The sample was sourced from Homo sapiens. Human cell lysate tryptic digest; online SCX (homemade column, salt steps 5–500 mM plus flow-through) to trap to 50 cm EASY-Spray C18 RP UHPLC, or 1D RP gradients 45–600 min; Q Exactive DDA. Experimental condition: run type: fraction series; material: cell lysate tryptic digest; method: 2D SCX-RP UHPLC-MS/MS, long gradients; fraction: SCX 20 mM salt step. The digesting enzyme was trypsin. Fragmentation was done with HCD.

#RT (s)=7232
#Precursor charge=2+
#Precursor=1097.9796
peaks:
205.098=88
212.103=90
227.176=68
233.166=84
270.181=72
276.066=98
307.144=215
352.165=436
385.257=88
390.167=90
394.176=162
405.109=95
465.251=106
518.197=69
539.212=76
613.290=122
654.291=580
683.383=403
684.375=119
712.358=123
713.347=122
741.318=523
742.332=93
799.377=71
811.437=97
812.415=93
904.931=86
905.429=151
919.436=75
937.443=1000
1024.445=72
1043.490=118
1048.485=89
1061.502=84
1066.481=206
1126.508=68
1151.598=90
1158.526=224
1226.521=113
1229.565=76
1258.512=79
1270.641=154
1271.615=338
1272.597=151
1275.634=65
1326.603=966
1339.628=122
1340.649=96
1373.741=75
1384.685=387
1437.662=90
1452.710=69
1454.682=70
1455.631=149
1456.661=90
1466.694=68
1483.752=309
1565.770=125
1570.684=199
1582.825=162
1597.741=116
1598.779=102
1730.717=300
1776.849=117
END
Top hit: GFFIC[Carbamidomethyl]DQ[Deamidated]PYEPVSPYSC[Carbamidomethyl]K
How sure: 99%
Mods: carbamidomethylation on C5, deamidation on Q7 and carbamidomethylation on C17
Formula: C100H139N21O31S2
Precursor error: +2.7 ppm
Taxon: Homo sapiens
Measured neutral mass: 2193.945 Da
Residues whose order the peaks leave open: G1-F2, P11-V12, P14-Y15, C17-K18
Fragment ions: b2 at 205.098, internal-C[Carbamidomethyl]D at 276.066, y2 at 307.144, b3 at 352.165, internal-Q[Deamidated]PY at 390.167, y3 at 394.176, internal-C[Carbamidomethyl]DQ[Deamidated] at 405.109, b4 at 465.251, y5 at 654.291, y6 at 741.318, y8-H2O at 919.436, y8 at 937.443, y9-H2O at 1048.485, y9 at 1066.481, y10 at 1229.565, b10 at 1258.512, y11 at 1326.603, y12-H2O at 1437.662, y12 at 1455.631, y13 at 1570.684, y14 at 1730.717